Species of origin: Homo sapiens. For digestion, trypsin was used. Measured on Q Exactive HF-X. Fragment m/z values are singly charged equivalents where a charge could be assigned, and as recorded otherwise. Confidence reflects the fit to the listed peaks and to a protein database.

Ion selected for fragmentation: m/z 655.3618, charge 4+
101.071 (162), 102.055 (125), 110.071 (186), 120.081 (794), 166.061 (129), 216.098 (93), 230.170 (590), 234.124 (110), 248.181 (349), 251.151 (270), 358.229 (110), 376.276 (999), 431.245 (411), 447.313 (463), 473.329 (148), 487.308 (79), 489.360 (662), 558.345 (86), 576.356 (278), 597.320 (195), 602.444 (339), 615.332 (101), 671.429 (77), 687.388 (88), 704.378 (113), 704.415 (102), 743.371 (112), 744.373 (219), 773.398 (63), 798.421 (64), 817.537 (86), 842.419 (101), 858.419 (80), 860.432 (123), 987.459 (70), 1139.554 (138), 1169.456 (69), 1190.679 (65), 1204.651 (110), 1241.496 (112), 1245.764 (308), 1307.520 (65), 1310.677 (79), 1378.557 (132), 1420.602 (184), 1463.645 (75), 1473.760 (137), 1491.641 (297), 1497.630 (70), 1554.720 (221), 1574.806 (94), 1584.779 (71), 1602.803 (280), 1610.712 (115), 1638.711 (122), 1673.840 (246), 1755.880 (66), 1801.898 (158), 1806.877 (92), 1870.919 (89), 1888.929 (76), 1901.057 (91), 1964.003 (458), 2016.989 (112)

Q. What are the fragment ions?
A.
y_1	376.276
y_2	489.360
cleaved tag	230.170
b_2	431.245
y_3	602.444
b_10	1602.803
b_11	1673.840
b_5	744.373
b_4-H2O	597.320
imm Q	101.071
b_12	1801.898
b_9	1473.760
imm E	102.055
b_14	2016.989
b_4	615.332
a_10	1574.806
b_13-H2O	1870.919
int. EK(+229.16)EA	687.388
int. K(+229.16)EA	558.345
y_5	817.537
b_6	858.419
b_13	1888.929
b_10-H2O	1584.779
b_7	987.459

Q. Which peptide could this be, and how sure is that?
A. (+229.16)-SNPSENEEK(+229.16)EAQSQLIK(+229.16)
Probability correct: 99%
Alternative assignments: none close